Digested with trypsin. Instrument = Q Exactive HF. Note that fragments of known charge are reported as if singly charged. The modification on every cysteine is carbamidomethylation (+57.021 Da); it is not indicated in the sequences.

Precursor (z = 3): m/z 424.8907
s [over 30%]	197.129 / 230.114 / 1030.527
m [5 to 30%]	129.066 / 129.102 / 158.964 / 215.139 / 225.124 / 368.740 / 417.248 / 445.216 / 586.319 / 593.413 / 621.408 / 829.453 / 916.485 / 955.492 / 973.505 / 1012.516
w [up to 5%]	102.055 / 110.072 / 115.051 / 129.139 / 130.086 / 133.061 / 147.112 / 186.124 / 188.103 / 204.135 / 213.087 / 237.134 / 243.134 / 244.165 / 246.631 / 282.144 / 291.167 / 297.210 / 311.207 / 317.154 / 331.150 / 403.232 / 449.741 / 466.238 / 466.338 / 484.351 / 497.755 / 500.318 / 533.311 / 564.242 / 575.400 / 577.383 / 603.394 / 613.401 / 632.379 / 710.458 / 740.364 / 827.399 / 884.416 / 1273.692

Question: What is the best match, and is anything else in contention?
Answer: EIGGSSRPPTSGK
Posterior probability: 99%

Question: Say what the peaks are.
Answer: 147.112: y1; 204.135: y2; 291.167: y3; 586.319: y6; 829.453: y8; 916.485: y9; 973.505: y10; 1030.527: y11; 243.134: b2; 129.102: y1-H2O; 130.086: y1-NH3; 186.124: y2-H2O; 449.741: y9-H2O++; 955.492: y10-H2O; 1012.516: y11-H2O; 225.124: b2-H2O; 282.144: b3-H2O; 102.055: a1; 215.139: a2; 115.051: int(GG)

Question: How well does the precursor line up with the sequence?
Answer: The calculated m/z comes out at 424.8896, for an error of +2.6 ppm.

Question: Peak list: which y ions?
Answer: y1, y2, y3, y6, y8, y9, y10 and y11.